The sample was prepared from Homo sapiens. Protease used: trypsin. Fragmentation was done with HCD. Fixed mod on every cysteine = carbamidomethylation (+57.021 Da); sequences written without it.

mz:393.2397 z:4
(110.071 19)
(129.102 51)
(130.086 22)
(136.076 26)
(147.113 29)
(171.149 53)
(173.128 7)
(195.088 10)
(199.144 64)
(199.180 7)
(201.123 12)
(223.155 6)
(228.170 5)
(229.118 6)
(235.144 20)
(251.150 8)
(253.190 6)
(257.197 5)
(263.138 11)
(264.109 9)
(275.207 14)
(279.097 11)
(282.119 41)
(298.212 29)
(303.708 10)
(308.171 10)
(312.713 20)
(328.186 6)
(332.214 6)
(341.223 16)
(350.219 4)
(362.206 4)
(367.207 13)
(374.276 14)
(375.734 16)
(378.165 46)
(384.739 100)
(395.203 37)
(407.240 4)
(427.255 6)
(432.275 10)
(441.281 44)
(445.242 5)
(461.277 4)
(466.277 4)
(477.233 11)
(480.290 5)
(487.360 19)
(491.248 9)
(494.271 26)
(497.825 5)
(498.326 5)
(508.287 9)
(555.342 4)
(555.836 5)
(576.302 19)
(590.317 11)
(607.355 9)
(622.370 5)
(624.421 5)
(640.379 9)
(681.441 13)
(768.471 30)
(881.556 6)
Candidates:
1. VVVYDLLSGHIVKK (confidence 99%)
Calculated monoisotopic mass: 1568.9290 Da | Bond coverage: 12 of 13 | Observed mass: 1568.930 Da
Fragment annotation: 384.739 = y7^2; 199.144 = b2; 171.149 = a2; 129.102 = y1-H2O; 378.165 = internal VYD; 441.281 = y8^2; 282.119 = internal SGH; 395.203 = internal LSGH; 768.471 = y7; 298.212 = b3; 147.113 = y1; 136.076 = imm(Y); 130.086 = y1-NH3; 312.713 = y5^2; 235.144 = internal VY-CO; 110.071 = imm(H); 576.302 = b5; 487.360 = y4; 375.734 = y7-H2O^2; 341.223 = y6^2; 275.207 = y2; 374.276 = y3; 681.441 = y6; 201.123 = internal LS; 263.138 = internal VY; 477.233 = internal VVYD; 279.097 = internal YD; 195.088 = internal GH; 432.275 = y8-H2O^2; 308.171 = internal GHI; 491.248 = internal VYDL; 264.109 = internal SGH-H2O; 251.150 = internal HI; 173.128 = internal LS-CO; 223.155 = internal HI-CO; 332.214 = y9^3; 881.556 = y8; 229.118 = internal DL; 257.197 = y2-H2O; 228.170 = internal VK; 498.326 = y9^2 iso1; 497.825 = y9^2; 624.421 = y5; 461.277 = b4; 555.342 = y10^2; 350.219 = internal HIV; 362.206 = internal VVY; 407.240 = internal GHIV